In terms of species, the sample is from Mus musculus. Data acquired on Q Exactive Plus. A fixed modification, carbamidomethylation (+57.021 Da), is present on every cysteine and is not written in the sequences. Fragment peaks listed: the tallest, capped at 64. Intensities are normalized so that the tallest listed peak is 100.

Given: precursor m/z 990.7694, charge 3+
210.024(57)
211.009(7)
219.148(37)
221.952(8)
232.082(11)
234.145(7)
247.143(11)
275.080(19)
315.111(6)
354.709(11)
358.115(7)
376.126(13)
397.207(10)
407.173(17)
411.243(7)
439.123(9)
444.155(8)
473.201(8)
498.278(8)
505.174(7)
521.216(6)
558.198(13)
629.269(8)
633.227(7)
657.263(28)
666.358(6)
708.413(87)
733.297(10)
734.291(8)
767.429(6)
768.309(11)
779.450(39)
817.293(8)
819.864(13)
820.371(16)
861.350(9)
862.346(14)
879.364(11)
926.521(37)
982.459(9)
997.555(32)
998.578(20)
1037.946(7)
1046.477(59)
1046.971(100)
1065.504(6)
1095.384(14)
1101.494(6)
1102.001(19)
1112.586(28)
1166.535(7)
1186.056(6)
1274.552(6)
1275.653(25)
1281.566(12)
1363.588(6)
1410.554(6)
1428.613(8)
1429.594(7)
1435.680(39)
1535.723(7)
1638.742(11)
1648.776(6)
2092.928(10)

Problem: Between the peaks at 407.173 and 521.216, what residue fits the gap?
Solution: The difference is 114.043, which corresponds to asparagine (N), residue mass 114.043.

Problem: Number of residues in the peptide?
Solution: Number of residues: 25.

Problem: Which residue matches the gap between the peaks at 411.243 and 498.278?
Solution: With a residue mass of 87.032, serine (S) matches the gap of 87.035.

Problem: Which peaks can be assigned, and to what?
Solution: 411.243 y3+ +HVR; 498.278 y4+ +S; 708.413 y6+ +PL; 354.709 y6++; 779.450 y7+ +A; 926.521 y8+ +F; 997.555 y9+ +A; 1112.586 y10+ +D; 1275.653 y11+ +Y; 1435.680 y12+ +C; 1648.776 y14+ +NV; 1046.477 y18++; 247.143 b2+ +FV; 407.173 b3+ +C; 521.216 b4+ +N; 879.364 b7+ +TEQ; 1037.946 y18-NH3++; 1101.494 y19-H2O++; 1102.001 y19-NH3++; 733.297 b6-H2O+; 734.291 b6-NH3+; 861.350 b7-H2O+; 862.346 b7-NH3+; 219.148 a2+; 275.080 int. CN; 315.111 int. PGC; 358.115 int. CNT-H2O; 376.126 int. CNT; 439.123 int. CYD; 444.155 int. PGCE; 473.201 int. NTEQ; 505.174 int. CNTE; 558.198 int. PGCEN; 657.263 int. PGCENV; 1046.971 y18++ isotope

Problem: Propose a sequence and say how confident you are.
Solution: FVCNTEQPGCENVCYDAFAPLSHVR (0.99)

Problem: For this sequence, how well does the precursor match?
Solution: Compared with the calculated m/z (990.7704), the error amounts to -1.0 ppm.

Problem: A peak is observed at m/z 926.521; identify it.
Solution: Peak at m/z 926.521, assigned y8+: the last 8 residues (FAPLSHVR), charge 1+.

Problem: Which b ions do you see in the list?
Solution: b2, b3, b4 and b7.